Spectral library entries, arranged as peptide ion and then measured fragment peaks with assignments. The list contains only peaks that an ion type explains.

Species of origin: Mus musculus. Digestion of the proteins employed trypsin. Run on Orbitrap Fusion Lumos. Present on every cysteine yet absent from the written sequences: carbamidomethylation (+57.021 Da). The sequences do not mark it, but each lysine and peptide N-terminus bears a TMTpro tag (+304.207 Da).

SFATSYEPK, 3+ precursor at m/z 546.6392
120.080[7%] [immonium F]  136.075[70%] [immonium Y]
223.107[13%] [internal-SY-CO]  251.101[3%] [internal-SY]
265.118[3%] [internal-YE-CO]  293.113[5%] [internal-YE]
305.214[22%] [whole tag]  392.246[25%] [b1]
451.319[66%] [y1]  511.320[7%] [a2]
521.304[7%] [b2-H2O]  539.314[52%] [b2]
548.372[100%] [y2]  582.357[8%] [a3]
610.351[39%] [b3]  659.405[7%] [y3-H2O]
683.404[4%] [a4]  693.388[24%] [b4-H2O]
711.399[20%] [b4]  770.436[5%] [a5]
780.420[40%] [b5-H2O]  798.431[20%] [b5]
961.495[3%] [b6]
Probability correct: 99%

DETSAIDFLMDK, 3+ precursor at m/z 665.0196
120.080[60%] [immonium F]  157.133[3%] [internal-AI-CO]
185.128[4%] [internal-AI]  201.123[3%] [internal-ID-CO]
229.118[9%] [internal-ID]  235.107[8%] [internal-DF-CO]
263.102[6%] [internal-DF]  300.155[8%] [internal-AID]
305.214[16%] [whole tag]  376.186[3%] [internal-IDF]
420.241[13%] [b1]  451.319[80%] [y1]
548.336[3%] [y2-H2O]  549.283[14%] [b2]
566.346[68%] [y2]  632.320[7%] [b3-H2O]
650.330[22%] [b3]  697.386[64%] [y3]
709.367[3%] [a4]  719.352[57%] [b4-H2O]
737.362[40%] [b4]  780.405[10%] [a5]
790.389[44%] [b5-H2O]  808.399[96%] [b5]
810.470[12%] [y4]  921.482[14%] [b6]
957.536[3%] [y5]  1036.509[100%] [b7]
1072.563[4%] [y6]  1155.581[5%] [a8]
1183.576[12%] [b8]
Probability correct: 99%

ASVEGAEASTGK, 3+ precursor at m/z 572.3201
173.092[4%] [internal-AE-CO]  183.076[4%] [internal-AE-H2O]
187.071[5%] [internal-EG]  201.087[14%] [internal-AE]
240.097[3%] [internal-EGA-H2O]  258.108[5%] [internal-EGA]
305.214[21%] [whole tag]  348.256[3%] [a1]
376.251[17%] [b1]  445.272[11%] [b2-H2O]
451.319[44%] [y1]  463.283[32%] [b2]
508.341[48%] [y2]  534.356[13%] [a3]
544.341[13%] [b3-H2O]  562.351[57%] [b3]
609.388[19%] [y3]  663.399[4%] [a4]
691.394[48%] [b4]  696.419[17%] [y4]
730.403[3%] [b5-H2O]  748.414[100%] [b5]
767.457[5%] [y5]  791.457[10%] [a6]
801.440[2%] [b6-H2O]  819.451[37%] [b6]
948.493[10%] [b7]
Probability correct: 99%

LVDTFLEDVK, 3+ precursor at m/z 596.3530
120.081[55%] [immonium F]  199.071[5%] [internal-DT-H2O]
215.139[5%] [internal-LE-CO]  217.082[2%] [internal-DT]
227.066[3%] [internal-ED-H2O]  233.164[3%] [internal-FL-CO]
243.134[7%] [internal-LE]  245.076[3%] [internal-ED]
261.158[2%] [internal-FL]  305.214[10%] [whole tag]
358.161[7%] [internal-LED]  390.303[5%] [a1]
418.298[27%] [b1]  451.320[100%] [y1]
489.371[2%] [a2]  517.366[26%] [b2]
550.388[34%] [y2]  632.393[57%] [b3]
647.404[2%] [y3-H2O]  665.415[34%] [y3]
705.446[5%] [a4]  715.430[45%] [b4-H2O]
733.441[79%] [b4]  776.446[7%] [y4-H2O]
794.457[22%] [y4]  852.513[19%] [a5]
862.498[17%] [b5-H2O]  880.508[64%] [b5]
907.541[4%] [y5]  965.598[2%] [a6]
993.592[7%] [b6]  1122.634[2%] [b7]
1237.660[7%] [b8]
Probability correct: 99%